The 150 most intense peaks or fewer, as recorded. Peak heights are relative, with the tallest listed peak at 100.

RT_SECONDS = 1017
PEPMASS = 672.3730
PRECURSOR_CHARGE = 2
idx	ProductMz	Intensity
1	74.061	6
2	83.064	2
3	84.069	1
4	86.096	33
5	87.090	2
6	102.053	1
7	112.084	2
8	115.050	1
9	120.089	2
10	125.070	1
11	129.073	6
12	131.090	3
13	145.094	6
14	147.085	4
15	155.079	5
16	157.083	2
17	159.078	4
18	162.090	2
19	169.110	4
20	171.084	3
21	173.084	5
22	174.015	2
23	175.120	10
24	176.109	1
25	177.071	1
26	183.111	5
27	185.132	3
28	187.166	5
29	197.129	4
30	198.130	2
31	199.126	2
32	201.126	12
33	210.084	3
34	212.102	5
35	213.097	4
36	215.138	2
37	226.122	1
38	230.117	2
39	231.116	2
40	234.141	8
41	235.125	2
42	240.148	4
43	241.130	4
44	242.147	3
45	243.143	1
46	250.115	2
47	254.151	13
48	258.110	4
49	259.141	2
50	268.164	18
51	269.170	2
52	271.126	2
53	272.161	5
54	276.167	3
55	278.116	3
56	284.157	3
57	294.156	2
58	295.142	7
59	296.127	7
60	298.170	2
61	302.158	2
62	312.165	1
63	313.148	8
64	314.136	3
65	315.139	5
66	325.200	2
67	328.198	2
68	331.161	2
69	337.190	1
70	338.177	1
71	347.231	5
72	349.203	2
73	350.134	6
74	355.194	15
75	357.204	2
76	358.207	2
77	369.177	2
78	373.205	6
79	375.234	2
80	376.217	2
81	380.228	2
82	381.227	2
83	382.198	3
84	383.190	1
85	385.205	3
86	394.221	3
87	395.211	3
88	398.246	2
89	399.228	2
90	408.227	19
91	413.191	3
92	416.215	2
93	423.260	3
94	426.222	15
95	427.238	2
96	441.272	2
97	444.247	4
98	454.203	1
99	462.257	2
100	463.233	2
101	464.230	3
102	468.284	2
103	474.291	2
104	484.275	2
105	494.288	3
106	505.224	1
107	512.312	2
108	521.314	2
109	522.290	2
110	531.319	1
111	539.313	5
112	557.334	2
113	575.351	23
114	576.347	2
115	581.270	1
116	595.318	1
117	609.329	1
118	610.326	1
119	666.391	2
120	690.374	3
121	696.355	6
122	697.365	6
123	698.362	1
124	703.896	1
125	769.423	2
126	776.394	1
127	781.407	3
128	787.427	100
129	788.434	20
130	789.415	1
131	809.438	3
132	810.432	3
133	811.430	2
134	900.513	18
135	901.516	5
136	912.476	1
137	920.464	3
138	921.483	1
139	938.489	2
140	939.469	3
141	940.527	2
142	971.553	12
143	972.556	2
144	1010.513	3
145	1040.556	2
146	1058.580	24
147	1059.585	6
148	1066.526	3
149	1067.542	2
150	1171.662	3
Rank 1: ATISALPDTVVTR
Confidence: 0.90
Formula: C58H102N16O20 | Calculated monoisotopic mass: 1342.7456 Da | Bonds covered: 11 of 12 | Source protein: Mitochondrial proton/calcium exchanger protein (551843, A0A7M7TFS3) | Species: Apis mellifera | Measured neutral mass: 1342.731 Da
Ions assigned: y1 = 175.120, y2 = 276.167, y3 = 375.234, y4 = 474.291, y5 = 575.351, y6 = 690.374, y7 = 787.427, y7++ = 394.221, y8 = 900.513, y9 = 971.553, y10 = 1058.580, y11 = 1171.662, b4 = 373.205, b5 = 444.247, b6 = 557.334, b8 = 769.423, y2-NH3 = 259.141, y6-NH3++ = 337.190, y7-H2O++ = 385.205, y10-H2O = 1040.556, b2-H2O = 155.079, b3-H2O = 268.164, b4-H2O = 355.194, b5-H2O = 426.222, b6-H2O = 539.313, a2 = 145.094, internal-SA = 159.078, internal-IS-H2O = 183.111, internal-AL = 185.132, internal-TI-H2O = 197.129, internal-IS = 201.126, internal-TI = 215.138, internal-ISA-H2O = 254.151, internal-ISA = 272.161, internal-PDT-H2O = 296.127, internal-PDT = 314.136, imm. T = 74.061, imm. L/I = 86.096, imm. R-NH3 = 112.084, b3-H2O iso1 = 269.170, y5 iso1 = 576.347, y7 iso1 = 788.434, y8 iso1 = 901.516, y9 iso1 = 972.556, y10 iso1 = 1059.585
Probable co-eluting peptide: SSTGAEISFDISK [z=2] - y2 = 234.141, y3 = 347.231, y4 = 462.257, y5 = 609.329, y6 = 696.355, y7 = 809.438, y8 = 938.489

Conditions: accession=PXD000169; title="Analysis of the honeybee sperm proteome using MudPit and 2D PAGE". Sampled organism(s): Apis mellifera. Sample details: material: sperm; time: adult male, 2-3 weeks after emergence; method: MudPIT, strong cation exchange then C18, Agilent QTOF. Protein cleavage by trypsin.